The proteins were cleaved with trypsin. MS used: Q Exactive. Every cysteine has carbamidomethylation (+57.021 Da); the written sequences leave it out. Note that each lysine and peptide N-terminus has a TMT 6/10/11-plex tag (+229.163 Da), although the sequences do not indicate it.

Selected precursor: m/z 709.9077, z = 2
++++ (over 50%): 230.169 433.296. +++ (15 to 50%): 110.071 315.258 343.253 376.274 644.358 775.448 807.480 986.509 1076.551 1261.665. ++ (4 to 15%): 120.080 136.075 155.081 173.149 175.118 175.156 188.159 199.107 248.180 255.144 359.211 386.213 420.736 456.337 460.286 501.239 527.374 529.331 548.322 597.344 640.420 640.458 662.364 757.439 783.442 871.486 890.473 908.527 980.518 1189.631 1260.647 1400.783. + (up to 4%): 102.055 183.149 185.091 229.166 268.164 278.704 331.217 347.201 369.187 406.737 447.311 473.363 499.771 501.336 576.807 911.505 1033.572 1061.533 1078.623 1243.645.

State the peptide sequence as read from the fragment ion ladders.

The precursor sits at m/z 709.9077 with charge 2+, so the neutral mass is 1417.801 Da.

y series, C-terminal residue first, counted from water plus a proton (19.018):
y1 376.274: +357.256 = K(+229.16)
y2 433.296: +57.022 = G
y3 548.322: +115.026 = D
y4 662.364: +114.042 = N
y5 775.448: +113.084 = L/I
y6 890.473: +115.025 = D
y7 1076.551: +186.078 = W
From the end of the y ladder to the whole peptide (MH+): 342.26 = L/I with the terminal +229.16

b series from the N-terminal end, starting value H+ (1.007):
b1 343.253: +342.246 = L/I with the terminal +229.16
b2 529.331: +186.078 = W
b3 644.358: +115.027 = D
b4 757.439: +113.081 = L/I
b5 871.486: +114.047 = N
b6 986.509: +115.023 = D
How far from the last b ion to MH+ minus water? 414.29 = a gap (could be G + K(+229.16), in either order)

The peptide LWDLNDGK is the match, with a theoretical mass of 1417.797 Da. The masses do not tell L from I, so that choice is not read from the ladders.

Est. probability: 99%
Interpreted peaks:
376.274,y1
433.296,y2
548.322,y3
662.364,y4
775.448,y5
890.473,y6
1076.551,y7
343.253,b1
529.331,b2
644.358,b3
757.439,b4
871.486,b5
986.509,b6
315.258,a1
501.336,a2
230.169,intact tag